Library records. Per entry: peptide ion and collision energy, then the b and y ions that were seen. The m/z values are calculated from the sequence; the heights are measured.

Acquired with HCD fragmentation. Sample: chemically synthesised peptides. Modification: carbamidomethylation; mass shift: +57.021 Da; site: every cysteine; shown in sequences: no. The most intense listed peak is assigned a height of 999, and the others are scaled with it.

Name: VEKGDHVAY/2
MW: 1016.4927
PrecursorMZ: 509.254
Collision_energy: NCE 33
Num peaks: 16
182.081 559 y1
229.118 310 b2
253.118 410 y2
333.664 450 b6^2+
383.198 280 b7^2+
395.198 140 y7^2+
418.717 290 b8^2+
459.719 60 y8^2+
489.246 60 y4
529.262 50 b5
661.294 150 y6
666.321 999 b6
765.389 260 b7
789.389 420 y7
836.426 100 b8
918.432 170 y8

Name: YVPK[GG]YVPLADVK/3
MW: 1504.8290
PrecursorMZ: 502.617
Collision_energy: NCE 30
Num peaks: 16
147.113 80 y1
246.181 270 y2
263.139 260 b2
321.695 240 y6^2+
361.208 50 y3
383.200 10 b5^2+
432.245 130 y4
545.329 130 y5
573.830 10 y9^2+
602.330 509 b4
622.356 420 y10^2+
642.382 999 y6
741.451 30 y7
765.393 120 b5
864.461 30 b6
904.514 40 y8

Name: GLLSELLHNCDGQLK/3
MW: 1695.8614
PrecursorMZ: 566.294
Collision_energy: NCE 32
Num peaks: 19
147.113 90 y1
171.113 270 b2
260.197 90 y2
284.197 60 b3
371.229 20 b4
445.277 130 y4
486.222 290 y8^2+
542.764 170 y9^2+
560.304 50 y5
599.306 180 y10^2+
655.314 50 b12^2+
663.827 200 y11^2+
707.343 999 y12^2+
720.334 70 y6
763.885 629 y13^2+
834.377 230 y7
971.436 270 y8
1084.520 90 y9
1197.604 20 y10

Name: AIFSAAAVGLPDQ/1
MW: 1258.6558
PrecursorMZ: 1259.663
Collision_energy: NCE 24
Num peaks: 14
359.156 240 y3
472.240 110 y4
490.266 40 b5
529.262 70 y5
561.303 160 b6
628.330 220 y6
632.340 509 b7
699.367 140 y7
731.409 629 b8
770.404 220 y8
788.430 999 b9
841.441 10 y9
901.514 759 b10
928.473 10 y10

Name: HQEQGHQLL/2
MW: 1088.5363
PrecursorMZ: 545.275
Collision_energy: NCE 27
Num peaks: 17
132.102 30 y1
245.186 40 y2
266.125 110 b2
359.157 110 b6^2+
373.245 30 y3
395.167 20 b3
423.186 999 b7^2+
476.746 10 y8^2+
479.728 500 b8^2+
523.226 20 b4
567.325 20 y5
580.247 50 b5
695.383 10 y6
717.306 220 b6
824.426 70 y7
845.365 50 b7
952.485 50 y8

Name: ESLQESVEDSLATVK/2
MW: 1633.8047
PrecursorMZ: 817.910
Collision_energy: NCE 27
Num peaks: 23
147.113 100 y1
217.082 100 b2
246.181 90 y2
330.166 70 b3
347.229 150 y3
418.266 140 y4
458.225 170 b4
481.264 20 y9^2+
531.350 40 y5
587.267 110 b5
618.382 120 y6
653.330 110 y12^2+
674.299 30 b6
709.872 100 y13^2+
733.409 250 y7
773.368 30 b7
862.452 619 y8
902.410 20 b8
961.520 380 y9
1048.552 999 y10
1177.595 849 y11
1305.653 240 y12
1418.737 30 y13

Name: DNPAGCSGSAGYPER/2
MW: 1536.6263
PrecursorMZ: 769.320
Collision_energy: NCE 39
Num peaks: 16
175.119 839 y1
230.077 909 b2
304.162 70 y2
327.130 200 b3
401.214 639 y3
455.188 30 b5
564.278 110 y4
621.299 340 y5
692.336 240 y6
779.368 150 y7
836.390 490 y8
923.422 689 y9
1083.452 310 y10
1140.474 999 y11
1211.511 490 y12
1308.564 140 y13

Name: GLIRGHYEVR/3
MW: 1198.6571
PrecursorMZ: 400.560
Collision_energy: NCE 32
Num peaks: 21
171.113 60 b2
175.119 659 y1
249.163 40 b5^2+
274.187 450 y2
283.650 50 y4^2+
317.693 130 b6^2+
352.180 60 y5^2+
380.690 60 y6^2+
399.224 20 b7^2+
403.230 549 y3
440.298 50 b4
458.741 190 y7^2+
463.746 40 b8^2+
497.319 60 b5
513.280 20 b9^2+
515.283 999 y8^2+
566.293 639 y4
571.825 40 y9^2+
634.378 340 b6
703.352 40 y5
760.374 120 y6

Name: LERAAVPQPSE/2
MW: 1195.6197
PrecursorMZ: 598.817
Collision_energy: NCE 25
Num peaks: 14
148.060 10 y1
235.092 50 y2
332.145 999 y3
369.219 30 b7^2+
433.248 80 b8^2+
460.204 10 y4
481.775 30 b9^2+
525.291 40 b10^2+
541.309 40 b5
557.257 230 y5
640.378 509 b6
656.325 20 y6
737.430 10 b7
865.489 669 b8